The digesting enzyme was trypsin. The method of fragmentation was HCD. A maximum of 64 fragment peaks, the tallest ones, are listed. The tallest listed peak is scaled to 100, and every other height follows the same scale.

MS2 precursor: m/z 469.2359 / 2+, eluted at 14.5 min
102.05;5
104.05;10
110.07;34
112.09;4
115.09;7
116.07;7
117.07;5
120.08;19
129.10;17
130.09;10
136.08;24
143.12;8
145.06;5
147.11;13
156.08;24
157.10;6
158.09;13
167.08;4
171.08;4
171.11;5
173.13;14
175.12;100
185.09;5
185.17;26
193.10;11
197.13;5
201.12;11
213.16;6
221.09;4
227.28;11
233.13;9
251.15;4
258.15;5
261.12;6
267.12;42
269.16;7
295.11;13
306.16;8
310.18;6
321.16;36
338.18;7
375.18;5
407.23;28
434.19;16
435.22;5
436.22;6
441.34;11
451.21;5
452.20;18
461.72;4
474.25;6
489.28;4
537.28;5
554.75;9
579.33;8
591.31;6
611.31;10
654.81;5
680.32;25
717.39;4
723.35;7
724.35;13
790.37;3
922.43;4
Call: SGLSADPYK (medium, 70%)
Peak annotations: {"117.07": "a2", "129.10": "y1-H2O", "130.09": "y1-NH3", "136.08": "imm. Y", "145.06": "b2", "147.11": "y1", "258.15": "b3", "310.18": "y2", "407.23": "y3", "680.32": "y6"}